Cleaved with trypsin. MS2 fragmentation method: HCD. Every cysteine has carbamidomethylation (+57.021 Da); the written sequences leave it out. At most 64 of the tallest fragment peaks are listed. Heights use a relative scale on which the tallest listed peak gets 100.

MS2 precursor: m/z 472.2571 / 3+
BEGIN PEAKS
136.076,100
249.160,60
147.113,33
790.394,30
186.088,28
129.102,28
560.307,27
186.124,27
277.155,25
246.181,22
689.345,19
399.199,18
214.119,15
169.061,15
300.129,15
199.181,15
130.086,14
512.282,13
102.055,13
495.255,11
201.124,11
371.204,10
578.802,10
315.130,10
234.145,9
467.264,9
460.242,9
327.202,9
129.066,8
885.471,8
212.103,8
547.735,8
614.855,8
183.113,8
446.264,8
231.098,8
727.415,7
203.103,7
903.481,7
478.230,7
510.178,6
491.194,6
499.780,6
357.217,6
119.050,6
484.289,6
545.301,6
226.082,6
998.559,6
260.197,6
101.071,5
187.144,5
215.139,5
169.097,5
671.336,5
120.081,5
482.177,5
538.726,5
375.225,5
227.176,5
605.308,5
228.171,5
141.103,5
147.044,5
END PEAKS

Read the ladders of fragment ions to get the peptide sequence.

The precursor sits at m/z 472.2571 with charge 3+, so the neutral mass is 1413.749 Da.

From the C-terminus, the y series, with water plus one proton (19.018) as its origin:
y1 147.113: +128.095 = K
y2 246.181: +99.068 = V
y3 375.225: +129.044 = E
y4 446.264: +71.039 = A
y5 560.307: +114.043 = N
y6 689.345: +129.038 = E
y7 790.394: +101.049 = T
y8 903.481: +113.087 = L/I
Spacing between the final y ion and MH+: 511.28 = a stretch of undetermined residues

b series, read from the N-terminus, starting from a proton (1.007):
b2 186.088: +185.081 = maybe A + N, or G + Q; order not shown
b3 300.129: +114.041 = N
b4 399.199: +99.070 = V
b5 512.282: +113.083 = L/I

Together the steps give [gap 185.081]NVLLTENAEVK, with each open stretch written as its mass. Mass does not tell L from I, so L stands for either.

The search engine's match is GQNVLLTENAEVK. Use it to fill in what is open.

The gap of 185.081 is GQ, calculated 185.080.
Whole peptide: calculated 1413.746 Da, measured 1413.749.

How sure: 99%
Annotation: imm. Q (101.07), imm. E (102.06), y1-H2O (129.10), y1-NH3 (130.09), y1 (147.11), b2-NH3 (169.06), b2 (186.09), y2-H2O (228.17), y2 (246.18), b3 (300.13), internal ENA (315.13), internal NVL (327.20), y3-H2O (357.22), a4 (371.20), y3 (375.23), b4 (399.20), y4 (446.26), a5 (484.29), b5-NH3 (495.26), y9-H2O^2+ (499.78), b5 (512.28), y5 (560.31), y6-H2O (671.34), y6 (689.35), y7 (790.39), y8-H2O (885.47), y8 (903.48), y9-H2O (998.56)